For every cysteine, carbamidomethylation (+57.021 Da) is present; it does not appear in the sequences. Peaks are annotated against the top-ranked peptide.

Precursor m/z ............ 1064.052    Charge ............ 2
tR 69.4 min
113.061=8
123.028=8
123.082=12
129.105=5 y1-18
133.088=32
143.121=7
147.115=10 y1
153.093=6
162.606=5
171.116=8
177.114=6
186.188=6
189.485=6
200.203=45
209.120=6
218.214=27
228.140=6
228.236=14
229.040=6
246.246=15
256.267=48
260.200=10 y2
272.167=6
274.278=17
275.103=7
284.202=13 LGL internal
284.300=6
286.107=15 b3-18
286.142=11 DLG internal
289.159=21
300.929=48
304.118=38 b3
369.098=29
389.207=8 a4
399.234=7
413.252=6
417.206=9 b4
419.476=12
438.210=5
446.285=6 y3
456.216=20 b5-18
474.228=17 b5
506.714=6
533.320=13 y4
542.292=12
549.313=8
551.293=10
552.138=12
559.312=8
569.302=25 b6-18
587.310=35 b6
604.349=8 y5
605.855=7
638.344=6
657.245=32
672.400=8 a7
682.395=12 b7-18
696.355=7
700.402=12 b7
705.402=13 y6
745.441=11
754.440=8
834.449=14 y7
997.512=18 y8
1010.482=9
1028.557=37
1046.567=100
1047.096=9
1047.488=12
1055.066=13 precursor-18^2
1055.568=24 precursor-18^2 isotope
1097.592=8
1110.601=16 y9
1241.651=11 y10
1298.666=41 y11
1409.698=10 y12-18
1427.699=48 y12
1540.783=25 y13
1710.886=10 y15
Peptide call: TSDLGLIEGMLYETASWLK
P(correct): 99%
PTMs: none | Formula: C96H151N21O31S | Monoisotopic mass: 2126.0606 Da | Explained intensity: 41% | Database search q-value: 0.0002 | Source protein: GNAT family N-acetyltransferase (RAK27_00005, A0AAW9JWF8) | Residues: 12-30 | Observed mass: 2126.089 Da

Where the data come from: Proteins were cut into peptides with trypsin. The peptide ions were fragmented by HCD; the mass spectrometer was Q Exactive HF-X.